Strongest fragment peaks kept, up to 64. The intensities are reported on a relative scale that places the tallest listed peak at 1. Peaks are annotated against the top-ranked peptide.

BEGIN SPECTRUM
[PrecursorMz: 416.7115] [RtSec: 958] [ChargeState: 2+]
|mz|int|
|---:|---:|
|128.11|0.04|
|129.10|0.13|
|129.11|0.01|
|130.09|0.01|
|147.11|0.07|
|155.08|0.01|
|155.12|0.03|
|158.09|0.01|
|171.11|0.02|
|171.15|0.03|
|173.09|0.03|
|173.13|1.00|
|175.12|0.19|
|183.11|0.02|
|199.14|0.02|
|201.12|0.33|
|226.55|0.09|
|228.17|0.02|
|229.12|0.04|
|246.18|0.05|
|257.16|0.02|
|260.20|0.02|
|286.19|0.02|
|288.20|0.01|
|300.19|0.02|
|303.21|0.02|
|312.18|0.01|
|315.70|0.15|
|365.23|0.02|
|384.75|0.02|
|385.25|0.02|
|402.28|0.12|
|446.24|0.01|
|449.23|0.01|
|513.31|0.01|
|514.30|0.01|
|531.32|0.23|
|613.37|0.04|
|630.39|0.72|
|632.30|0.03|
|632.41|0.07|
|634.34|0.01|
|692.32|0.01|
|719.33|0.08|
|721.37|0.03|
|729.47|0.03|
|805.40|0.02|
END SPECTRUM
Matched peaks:
  129.11 immonium R
  158.09 y1-NH3
  173.13 a2
  175.12 y1
  183.11 b2-H2O
  201.12 b2
  446.24 y4
  632.30 y6
  719.33 y7
Candidate peptides:
- ISGEGVDR (prob. 90%)
Mods: none | Molecular formula: C33H57N11O14 | Error: -0.2 ppm | Backbone bonds with an ion: 4 of 7 | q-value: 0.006 | Protein's organism: Fervidobacterium pennivorans | Observed mass: 831.408 Da
Another precursor seems to contribute: TVVEVKR (2+, m/z 415.76): b3 300.19, y2 303.21, y3 402.28, y4 531.32, y5 630.39, y6 729.47

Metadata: The sample is from Fervidobacterium pennivorans DSM 9078. Experimental condition: strain: DSM 9078; genome: CP003260. Proteins were cut into peptides with trypsin. The experiment used Orbitrap Exploris 480 as its mass spectrometer.